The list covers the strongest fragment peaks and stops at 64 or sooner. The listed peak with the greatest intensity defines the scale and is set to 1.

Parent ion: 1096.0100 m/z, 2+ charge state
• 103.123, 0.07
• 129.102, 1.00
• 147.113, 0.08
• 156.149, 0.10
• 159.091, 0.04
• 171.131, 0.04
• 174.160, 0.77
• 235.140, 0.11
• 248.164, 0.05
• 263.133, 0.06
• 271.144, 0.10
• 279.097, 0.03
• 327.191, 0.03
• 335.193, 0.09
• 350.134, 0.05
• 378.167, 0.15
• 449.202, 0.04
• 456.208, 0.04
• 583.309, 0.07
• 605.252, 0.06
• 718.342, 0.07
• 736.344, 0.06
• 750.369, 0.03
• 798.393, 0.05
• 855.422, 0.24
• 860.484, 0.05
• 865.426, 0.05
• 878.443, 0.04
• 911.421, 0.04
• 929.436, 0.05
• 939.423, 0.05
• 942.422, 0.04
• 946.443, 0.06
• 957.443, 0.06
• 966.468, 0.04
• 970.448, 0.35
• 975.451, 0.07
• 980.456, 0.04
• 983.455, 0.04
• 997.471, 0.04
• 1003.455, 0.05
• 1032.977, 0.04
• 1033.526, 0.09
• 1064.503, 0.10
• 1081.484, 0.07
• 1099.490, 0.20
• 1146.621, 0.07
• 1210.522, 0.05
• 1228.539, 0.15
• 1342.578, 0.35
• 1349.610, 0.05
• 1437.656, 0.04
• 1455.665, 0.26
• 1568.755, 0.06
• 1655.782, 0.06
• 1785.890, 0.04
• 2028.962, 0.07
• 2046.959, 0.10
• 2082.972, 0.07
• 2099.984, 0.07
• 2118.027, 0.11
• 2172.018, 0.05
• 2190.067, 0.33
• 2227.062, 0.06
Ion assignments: 147.113 is y1 | 248.164 is y2 | 335.193 is y3 | 583.309 is y5 | 798.393 is y7 | 855.422 is y8 | 970.448 is y9 | 1099.490 is y10 | 1228.539 is y11 | 1342.578 is y12 | 1455.665 is y13 | 1568.755 is y14 | 1655.782 is y15 | 378.167 is b3 | 449.202 is b4 | 736.344 is b7 | 129.102 is y1-H2O | 1081.484 is y10-H2O | 1210.522 is y11-H2O | 1437.656 is y13-H2O | 605.252 is b6-H2O | 718.342 is b7-H2O | 946.443 is b9-NH3 | 235.140 is a2 | 350.134 is int(YDA)
Candidates, best first: {"VYDASSLLNEEN(deam)GNTTFSTK": 0.99}
PTMs: deamidation on N12 | Calculated monoisotopic mass: 2189.9964 Da | Mass error: +4.1 ppm | Matched intensity: 54% | Cleavages seen: 15 of 19 | Measured neutral mass: 2190.005 Da | Order taken from the database: V1-D3, N14-T15, T16-F17

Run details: Peptides were generated by digestion with trypsin.